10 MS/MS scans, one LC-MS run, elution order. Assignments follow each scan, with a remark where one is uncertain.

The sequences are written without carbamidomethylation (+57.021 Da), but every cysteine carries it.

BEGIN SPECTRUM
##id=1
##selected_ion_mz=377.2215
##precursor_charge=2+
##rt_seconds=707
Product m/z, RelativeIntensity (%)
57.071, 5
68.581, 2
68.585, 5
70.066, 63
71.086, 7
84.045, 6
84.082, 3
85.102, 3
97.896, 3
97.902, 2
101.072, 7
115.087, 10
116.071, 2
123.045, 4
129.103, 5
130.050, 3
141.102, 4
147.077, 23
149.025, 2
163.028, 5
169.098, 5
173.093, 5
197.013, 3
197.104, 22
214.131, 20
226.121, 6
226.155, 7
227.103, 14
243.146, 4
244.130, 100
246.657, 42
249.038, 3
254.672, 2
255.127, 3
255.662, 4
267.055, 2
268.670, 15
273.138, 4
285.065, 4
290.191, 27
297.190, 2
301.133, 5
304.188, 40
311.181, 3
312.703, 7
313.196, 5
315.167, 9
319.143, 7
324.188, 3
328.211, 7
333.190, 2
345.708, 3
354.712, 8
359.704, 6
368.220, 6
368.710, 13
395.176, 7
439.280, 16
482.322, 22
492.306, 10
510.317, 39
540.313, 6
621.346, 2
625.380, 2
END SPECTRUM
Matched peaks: 70.066 [P immonium]; 84.045 [Q-NH3 immonium]; 84.082 [K-NH3 immonium]; 101.072 [Q immonium]; 130.050 [y1-NH3]; 141.102 [int. AP-CO]; 147.077 [y1]; 169.098 [int. AP]; 197.104 [b2-NH3]; 214.131 [b2]; 226.121 [y2-H2O]; 226.155 [int. PK]; 227.103 [y2-NH3]; 244.130 [y2]; 246.657 [b5-H2O++]; 255.662 [b5++]; 297.190 [int. PKA]; 304.188 [b6++]; 311.181 [b3]; 315.167 [y3]; 368.220 [precursor-H2O++]; 368.710 [precursor-NH3++]; 439.280 [b4]; 482.322 [a5]; 492.306 [b5-H2O]; 510.317 [b5]; 540.313 [y5]
Peptide call: GRPKAPQ
Probability correct: 0.95
Precursor mass error: -1.2 ppm; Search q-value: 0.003

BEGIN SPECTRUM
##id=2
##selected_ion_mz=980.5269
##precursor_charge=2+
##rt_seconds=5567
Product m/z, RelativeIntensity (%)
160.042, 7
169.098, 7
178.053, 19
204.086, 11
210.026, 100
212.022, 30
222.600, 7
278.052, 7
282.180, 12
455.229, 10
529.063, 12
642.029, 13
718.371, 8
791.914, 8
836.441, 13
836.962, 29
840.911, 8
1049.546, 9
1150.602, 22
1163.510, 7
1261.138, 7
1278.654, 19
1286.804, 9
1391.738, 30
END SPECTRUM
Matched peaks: 282.180 [int. PAI]; 455.229 [b5]; 836.441 [y8]; 836.962 [y16++]; 1049.546 [y10]; 1150.602 [y11]; 1278.654 [y12]; 1391.738 [y13]
Peptide call: TGQPAILQTNVFTGGKGNR at M+1
Probability correct: 0.90
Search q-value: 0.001

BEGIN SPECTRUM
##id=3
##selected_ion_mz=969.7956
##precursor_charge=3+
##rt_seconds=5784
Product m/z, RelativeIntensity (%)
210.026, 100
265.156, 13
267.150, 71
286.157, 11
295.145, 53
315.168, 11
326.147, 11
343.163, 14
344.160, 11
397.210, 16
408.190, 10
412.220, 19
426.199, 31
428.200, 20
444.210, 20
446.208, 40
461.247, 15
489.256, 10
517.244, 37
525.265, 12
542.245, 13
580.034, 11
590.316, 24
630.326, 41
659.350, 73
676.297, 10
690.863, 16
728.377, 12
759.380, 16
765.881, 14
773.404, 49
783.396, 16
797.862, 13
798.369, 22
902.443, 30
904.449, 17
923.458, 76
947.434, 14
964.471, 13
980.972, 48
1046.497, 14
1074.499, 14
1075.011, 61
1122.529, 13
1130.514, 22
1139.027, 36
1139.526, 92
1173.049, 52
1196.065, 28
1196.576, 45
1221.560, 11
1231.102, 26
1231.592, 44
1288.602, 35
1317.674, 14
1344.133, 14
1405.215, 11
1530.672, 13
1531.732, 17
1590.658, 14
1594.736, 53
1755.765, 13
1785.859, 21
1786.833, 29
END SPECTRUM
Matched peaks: 315.168 [int. KDA]; 343.163 [int. VNE]; 344.160 [y6-NH3++]; 428.200 [b4-H2O]; 444.210 [y8-NH3++]; 446.208 [b4]; 461.247 [y4]; 517.244 [b5]; 630.326 [b6]; 659.350 [y12++]; 759.380 [b7]; 773.404 [y14++]; 904.449 [y8]; 923.458 [y17++]; 947.434 [b9]; 980.972 [y18++]; 1046.497 [y19++]; 1075.011 [y20++]; 1130.514 [y21-H2O++]; 1139.526 [y21++]; 1196.065 [y22++]; 1196.576 [y22++ 13C]; 1231.592 [y23++]; 1317.674 [y12]; 1344.133 [y25-H2O++]
Peptide call: AMKDAIEGMN[Deamidated]GQDLDGRSITVNEAQSR
Probability correct: 0.90
Precursor mass error: +5.2 ppm; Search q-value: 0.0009

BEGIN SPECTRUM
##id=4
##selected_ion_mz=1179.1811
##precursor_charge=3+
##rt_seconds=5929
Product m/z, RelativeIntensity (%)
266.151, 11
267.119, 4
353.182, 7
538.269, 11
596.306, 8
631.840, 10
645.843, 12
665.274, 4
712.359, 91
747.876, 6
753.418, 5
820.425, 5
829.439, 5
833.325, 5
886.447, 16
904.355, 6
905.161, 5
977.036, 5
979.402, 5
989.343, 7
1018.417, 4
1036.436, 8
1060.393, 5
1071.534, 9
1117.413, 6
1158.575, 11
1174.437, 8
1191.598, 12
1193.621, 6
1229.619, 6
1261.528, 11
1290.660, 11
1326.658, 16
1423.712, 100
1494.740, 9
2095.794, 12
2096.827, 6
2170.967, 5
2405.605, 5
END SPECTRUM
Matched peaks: 266.151 [int. APP]; 267.119 [a2]; 353.182 [int. PPAS]; 665.274 [b7]; 712.359 [y15++]; 747.876 [y16++]; 829.439 [y7]; 833.325 [b9-H2O]; 886.447 [y8]; 904.355 [b10-H2O]; 979.402 [b11]; 1018.417 [b12-H2O]; 1036.436 [b12]; 1071.534 [y11]; 1158.575 [y12]; 1229.619 [y13]; 1261.528 [b15]; 1326.658 [y14]; 1423.712 [y15]; 1494.740 [y16]
Peptide call: MYQGGAGGEAGGPGASGM[Oxidation]DEDEAPPASGGAGPKIEEVD at M+1
Probability correct: 0.70
Also possible: MYQGGAGGEAGGP[Oxidation]GASGMDEDEAPPASGGAGPKIEEVD at M+1 (0.15)

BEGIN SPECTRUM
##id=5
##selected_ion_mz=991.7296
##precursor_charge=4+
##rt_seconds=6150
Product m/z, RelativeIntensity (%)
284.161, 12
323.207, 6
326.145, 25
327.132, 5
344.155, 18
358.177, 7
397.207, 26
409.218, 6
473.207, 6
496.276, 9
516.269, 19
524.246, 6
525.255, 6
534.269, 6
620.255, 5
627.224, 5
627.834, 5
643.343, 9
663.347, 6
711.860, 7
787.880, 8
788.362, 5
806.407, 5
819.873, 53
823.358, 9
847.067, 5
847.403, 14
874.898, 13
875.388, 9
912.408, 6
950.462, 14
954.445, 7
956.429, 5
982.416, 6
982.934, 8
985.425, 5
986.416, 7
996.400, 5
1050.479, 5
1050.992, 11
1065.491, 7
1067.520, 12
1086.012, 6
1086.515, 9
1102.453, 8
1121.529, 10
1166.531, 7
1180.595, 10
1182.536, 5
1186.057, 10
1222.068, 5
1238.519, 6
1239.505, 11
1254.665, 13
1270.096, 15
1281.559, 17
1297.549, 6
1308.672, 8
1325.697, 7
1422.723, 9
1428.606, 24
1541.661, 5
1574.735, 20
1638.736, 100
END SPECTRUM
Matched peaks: 323.207 [int. PPK]; 326.145 [int. QSQ-H2O]; 344.155 [int. QSQ]; 534.269 [b9++]; 627.834 [y11++]; 663.347 [y12++]; 711.860 [b12++]; 847.067 [y24+++]; 847.403 [y24+++ 13C]; 954.445 [b8]; 1067.520 [b9]; 1086.012 [y20++]; 1086.515 [y20++ 13C]; 1121.529 [y21++]; 1186.057 [y22++]; 1254.665 [y11]; 1270.096 [y24++]; 1308.672 [b11]; 1325.697 [y12]; 1422.723 [b12]
Peptide call: MQTLHQSQLLQNPAEAANNQSESDAPPKQVAQAMER at M+3
Probability correct: 0.90
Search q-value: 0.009

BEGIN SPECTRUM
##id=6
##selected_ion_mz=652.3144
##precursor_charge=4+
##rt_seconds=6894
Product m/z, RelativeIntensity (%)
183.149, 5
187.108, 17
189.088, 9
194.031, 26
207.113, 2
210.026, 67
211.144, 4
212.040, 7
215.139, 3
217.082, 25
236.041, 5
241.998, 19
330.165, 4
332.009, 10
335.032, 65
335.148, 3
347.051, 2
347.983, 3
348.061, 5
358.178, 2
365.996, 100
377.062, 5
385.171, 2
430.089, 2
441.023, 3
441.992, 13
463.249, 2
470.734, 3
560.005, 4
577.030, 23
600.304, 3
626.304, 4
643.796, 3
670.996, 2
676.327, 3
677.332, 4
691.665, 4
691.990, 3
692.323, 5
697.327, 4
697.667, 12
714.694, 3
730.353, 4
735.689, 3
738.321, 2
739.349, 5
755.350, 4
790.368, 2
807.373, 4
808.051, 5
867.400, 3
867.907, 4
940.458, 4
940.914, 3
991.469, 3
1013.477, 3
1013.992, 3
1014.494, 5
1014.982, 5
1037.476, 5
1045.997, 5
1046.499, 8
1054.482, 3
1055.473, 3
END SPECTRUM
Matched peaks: no ion series assigned
Peptide call: no reliable match

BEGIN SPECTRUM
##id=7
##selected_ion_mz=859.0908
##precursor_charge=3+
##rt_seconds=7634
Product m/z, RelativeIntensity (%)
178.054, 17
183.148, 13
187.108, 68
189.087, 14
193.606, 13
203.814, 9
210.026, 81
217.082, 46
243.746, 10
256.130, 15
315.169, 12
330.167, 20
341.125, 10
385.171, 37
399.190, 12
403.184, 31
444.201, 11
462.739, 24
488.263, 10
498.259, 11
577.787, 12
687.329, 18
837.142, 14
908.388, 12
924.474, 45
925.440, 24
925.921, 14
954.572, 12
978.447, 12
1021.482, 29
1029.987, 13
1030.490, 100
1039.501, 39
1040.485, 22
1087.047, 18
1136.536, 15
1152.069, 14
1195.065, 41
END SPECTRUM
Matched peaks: 187.108 [b2]; 189.087 [int. SE-CO]; 217.082 [int. SE]; 256.130 [b3-H2O]; 315.169 [int. GKE]; 330.167 [int. SEL]; 385.171 [b4-H2O]; 403.184 [b4]; 462.739 [y7++]; 498.259 [b5-H2O]; 924.474 [y7]; 925.440 [y14++]; 1021.482 [y8-H2O]; 1030.490 [y16++]; 1039.501 [y8]; 1087.047 [y17++]; 1195.065 [y19++]
Peptide call: SVSELPIMHQDWLN[Deamidated]GKEFKCR
Probability correct: 0.90
Precursor mass error: +5.7 ppm; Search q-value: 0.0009

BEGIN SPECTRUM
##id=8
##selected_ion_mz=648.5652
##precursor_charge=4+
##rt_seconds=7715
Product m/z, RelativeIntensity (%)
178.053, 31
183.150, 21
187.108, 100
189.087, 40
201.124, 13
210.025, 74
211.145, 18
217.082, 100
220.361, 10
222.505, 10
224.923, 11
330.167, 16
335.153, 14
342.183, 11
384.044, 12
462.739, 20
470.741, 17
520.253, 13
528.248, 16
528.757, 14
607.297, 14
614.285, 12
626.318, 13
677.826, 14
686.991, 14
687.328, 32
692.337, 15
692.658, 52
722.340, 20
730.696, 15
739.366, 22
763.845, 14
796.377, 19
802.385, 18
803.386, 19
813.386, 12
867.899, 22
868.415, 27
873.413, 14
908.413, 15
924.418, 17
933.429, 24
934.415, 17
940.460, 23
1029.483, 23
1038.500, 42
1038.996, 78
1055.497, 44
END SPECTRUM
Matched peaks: 187.108 [b2]; 330.167 [int. SEL]; 335.153 [y2]; 462.739 [y7++]; 520.253 [y8++]; 692.658 [y16+++]; 722.340 [y5-NH3]; 739.366 [y5]; 802.385 [y19+++]; 924.418 [y14-H2O++]; 933.429 [y14++]; 1029.483 [y16-H2O++]; 1038.500 [y16++]; 1038.996 [y16++ 13C]
Peptide call: SVSELPIM[Oxidation]HQDWLN[Deamidated]GKEFKCR
Probability correct: 0.65
Also possible: anything else (0.35)

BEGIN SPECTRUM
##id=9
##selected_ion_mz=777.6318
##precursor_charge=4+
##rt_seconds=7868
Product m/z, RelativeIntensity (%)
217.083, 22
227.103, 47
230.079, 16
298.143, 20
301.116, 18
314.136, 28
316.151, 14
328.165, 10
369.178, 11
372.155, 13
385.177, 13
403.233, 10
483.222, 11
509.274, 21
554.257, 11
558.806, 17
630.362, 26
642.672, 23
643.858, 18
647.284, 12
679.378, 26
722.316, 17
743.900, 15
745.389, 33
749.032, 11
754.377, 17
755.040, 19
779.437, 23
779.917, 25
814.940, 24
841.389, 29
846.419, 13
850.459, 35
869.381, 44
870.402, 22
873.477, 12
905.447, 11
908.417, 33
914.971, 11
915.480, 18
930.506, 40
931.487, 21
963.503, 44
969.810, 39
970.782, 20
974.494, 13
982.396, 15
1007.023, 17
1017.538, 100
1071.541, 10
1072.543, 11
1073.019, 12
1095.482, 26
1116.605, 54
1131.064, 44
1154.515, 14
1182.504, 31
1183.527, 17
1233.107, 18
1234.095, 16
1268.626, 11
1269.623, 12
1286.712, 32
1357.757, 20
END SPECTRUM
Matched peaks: 227.103 [int. PE]; 230.079 [int. DN]; 298.143 [b3-H2O]; 301.116 [int. DGGA]; 314.136 [int. SPE]; 316.151 [b3]; 369.178 [int. PEAA]; 385.177 [int. SPEA]; 403.233 [y3]; 483.222 [b6-H2O]; 509.274 [y9++]; 554.257 [b7-H2O]; 558.806 [y10++]; 630.362 [y5]; 642.672 [y19+++]; 643.858 [y12++]; 679.378 [y13++]; 743.900 [y14++]; 745.389 [y6]; 754.377 [y22+++]; 814.940 [y16++]; 850.459 [y17++]; 873.477 [y7]; 914.971 [y18++]; 915.480 [y18++ 13C]; 930.506 [y8]; 963.503 [y19++]; 969.810 [y30+++]; 1007.023 [y20++]; 1017.538 [y9]; 1095.482 [b12]; 1116.605 [y10]; 1131.064 [y22++]; 1154.515 [a13]; 1182.504 [b13]; 1233.107 [y24++]; 1268.626 [y25++]; 1286.712 [y12]; 1357.757 [y13]
Peptide call: SIDGGAAAGFPESPEAAAEAGLVSGKDNIIDR + a sodium ion in place of a proton (+21.982 Da) (site open)
Probability correct: 0.90

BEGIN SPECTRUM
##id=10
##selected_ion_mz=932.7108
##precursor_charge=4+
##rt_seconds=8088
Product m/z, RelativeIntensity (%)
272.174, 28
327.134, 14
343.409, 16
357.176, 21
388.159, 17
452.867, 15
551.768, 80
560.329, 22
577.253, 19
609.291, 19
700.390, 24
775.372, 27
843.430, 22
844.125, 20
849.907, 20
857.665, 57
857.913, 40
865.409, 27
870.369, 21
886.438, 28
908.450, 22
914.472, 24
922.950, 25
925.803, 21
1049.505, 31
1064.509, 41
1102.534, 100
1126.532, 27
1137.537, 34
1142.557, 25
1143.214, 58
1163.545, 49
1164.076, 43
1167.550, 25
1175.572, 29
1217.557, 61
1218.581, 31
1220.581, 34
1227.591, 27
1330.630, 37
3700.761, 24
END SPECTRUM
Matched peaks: 551.768 [y9++]; 560.329 [y4]; 609.291 [y10++]; 886.438 [y23+++]; 1102.534 [y9]; 1167.550 [b13]; 1217.557 [y10]; 1330.630 [y11]
Peptide call: GQIPGGNSNGDAVVEVEKTVQSEVIDPNSEDWKAR at M+3
Probability correct: 0.55
Also possible: anything else (0.45)

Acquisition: The sample was prepared from Arabidopsis thaliana. Protein digestion was performed with trypsin. Instrument for these spectra: Q Exactive.